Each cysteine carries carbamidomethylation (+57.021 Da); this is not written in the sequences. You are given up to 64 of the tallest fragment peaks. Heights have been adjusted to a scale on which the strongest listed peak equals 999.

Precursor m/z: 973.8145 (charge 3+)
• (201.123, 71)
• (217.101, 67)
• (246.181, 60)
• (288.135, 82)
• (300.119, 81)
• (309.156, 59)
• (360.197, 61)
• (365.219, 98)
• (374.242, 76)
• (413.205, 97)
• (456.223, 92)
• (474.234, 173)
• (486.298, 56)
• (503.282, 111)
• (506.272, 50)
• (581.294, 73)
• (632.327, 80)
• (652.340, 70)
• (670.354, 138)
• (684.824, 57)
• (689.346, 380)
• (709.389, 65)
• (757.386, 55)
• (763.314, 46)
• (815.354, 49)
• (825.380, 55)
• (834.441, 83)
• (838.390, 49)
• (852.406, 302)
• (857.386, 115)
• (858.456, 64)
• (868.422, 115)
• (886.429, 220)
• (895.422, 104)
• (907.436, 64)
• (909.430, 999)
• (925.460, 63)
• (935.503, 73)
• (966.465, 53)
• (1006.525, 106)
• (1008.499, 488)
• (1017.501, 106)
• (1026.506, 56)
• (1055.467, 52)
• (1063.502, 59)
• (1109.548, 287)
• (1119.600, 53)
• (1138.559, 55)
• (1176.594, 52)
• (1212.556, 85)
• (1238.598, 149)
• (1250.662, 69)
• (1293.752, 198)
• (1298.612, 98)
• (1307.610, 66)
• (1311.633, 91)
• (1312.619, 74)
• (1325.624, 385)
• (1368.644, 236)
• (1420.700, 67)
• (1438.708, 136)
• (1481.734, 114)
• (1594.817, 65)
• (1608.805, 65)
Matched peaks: 246.181: y2 | 374.242: y3 | 503.282: y4 | 632.327: y5 | 689.346: y6 | 852.406: y7 | 909.430: y8 | 1008.499: y9 | 1109.548: y10 | 1238.598: y11 | 1325.624: y12 | 1438.708: y13 | 1608.805: y15 | 1017.501: y20²⁺ | 474.234: b5 | 670.354: b7 | 757.386: b8 | 886.429: b9 | 1212.556: b13 | 1311.633: b14 | 1368.644: b15 | 1481.734: b16 | 1594.817: b17 | 1307.610: y12-H2O | 1420.700: y13-H2O | 217.101: b2-H2O | 288.135: b3-H2O | 456.223: b5-H2O | 652.340: b7-H2O | 868.422: b9-H2O | 201.123: int. LS | 365.219: int. PAPV | 413.205: int. PVSE | 581.294: int. PAPVSE
Best match: FSAPAPVSEPGDGVGLLSETVGYGEEQVK
How sure: 99%
PTMs: none; Calculated monoisotopic mass: 2918.4185 Da; Intensity explained: 73%; Precursor neutral mass: 2918.422 Da; Residues whose order the peaks leave open: F1-A5, P6-V7, P10-G13, V28-K29

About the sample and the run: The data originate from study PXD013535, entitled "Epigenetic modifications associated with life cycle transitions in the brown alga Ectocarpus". The specimen is from Ectocarpus siliculosus. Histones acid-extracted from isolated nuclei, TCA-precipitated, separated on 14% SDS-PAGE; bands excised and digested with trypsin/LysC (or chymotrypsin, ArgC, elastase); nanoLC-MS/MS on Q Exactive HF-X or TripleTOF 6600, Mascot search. Sample conditions: strain: Ec32; material: histones from isolated nuclei; extract: acid-extracted histones, SDS-PAGE gel band, protease digest. Proteolysis was carried out with trypsin. Spectra from Q Exactive HF-X, fragmentation method HCD.